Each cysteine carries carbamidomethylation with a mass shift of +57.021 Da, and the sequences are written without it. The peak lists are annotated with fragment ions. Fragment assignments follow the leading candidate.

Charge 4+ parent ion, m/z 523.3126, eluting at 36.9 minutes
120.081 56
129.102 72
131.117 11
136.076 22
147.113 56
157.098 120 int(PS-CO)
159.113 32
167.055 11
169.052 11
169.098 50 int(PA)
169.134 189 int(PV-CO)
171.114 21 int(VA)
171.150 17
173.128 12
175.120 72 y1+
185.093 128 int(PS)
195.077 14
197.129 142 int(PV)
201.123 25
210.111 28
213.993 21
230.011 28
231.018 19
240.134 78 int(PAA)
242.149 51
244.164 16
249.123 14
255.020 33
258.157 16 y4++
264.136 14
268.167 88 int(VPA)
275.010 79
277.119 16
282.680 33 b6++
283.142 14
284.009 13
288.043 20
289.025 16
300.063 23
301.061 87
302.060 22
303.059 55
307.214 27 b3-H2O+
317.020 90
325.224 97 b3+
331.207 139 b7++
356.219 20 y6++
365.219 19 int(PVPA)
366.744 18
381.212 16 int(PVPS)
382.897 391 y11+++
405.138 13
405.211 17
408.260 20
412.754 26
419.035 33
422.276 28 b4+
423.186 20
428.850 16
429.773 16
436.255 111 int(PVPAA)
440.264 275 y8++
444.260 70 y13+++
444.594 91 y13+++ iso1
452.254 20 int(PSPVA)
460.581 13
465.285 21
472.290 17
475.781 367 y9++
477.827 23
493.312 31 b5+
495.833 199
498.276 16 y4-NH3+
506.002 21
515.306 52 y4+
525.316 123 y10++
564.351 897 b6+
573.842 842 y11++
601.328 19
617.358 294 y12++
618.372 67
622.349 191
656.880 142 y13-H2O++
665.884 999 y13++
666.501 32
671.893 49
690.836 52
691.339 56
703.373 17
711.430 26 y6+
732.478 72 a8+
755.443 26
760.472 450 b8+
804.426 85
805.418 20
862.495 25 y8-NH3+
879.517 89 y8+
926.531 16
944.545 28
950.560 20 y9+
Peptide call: KPVPAAPVPSPVAPAPVPSRR
Match probability: 99%
Theoretical neutral mass: 2089.2160 Da | Precursor mass error: +2.5 ppm | Matched intensity: 76% | Species: Homo sapiens | Measured neutral mass: 2089.221 Da | Residues whose order the peaks leave open: K1-V3, P14-A15, P16-V17, P18-R20

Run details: Sample organism: Homo sapiens. The data were collected using HCD fragmentation.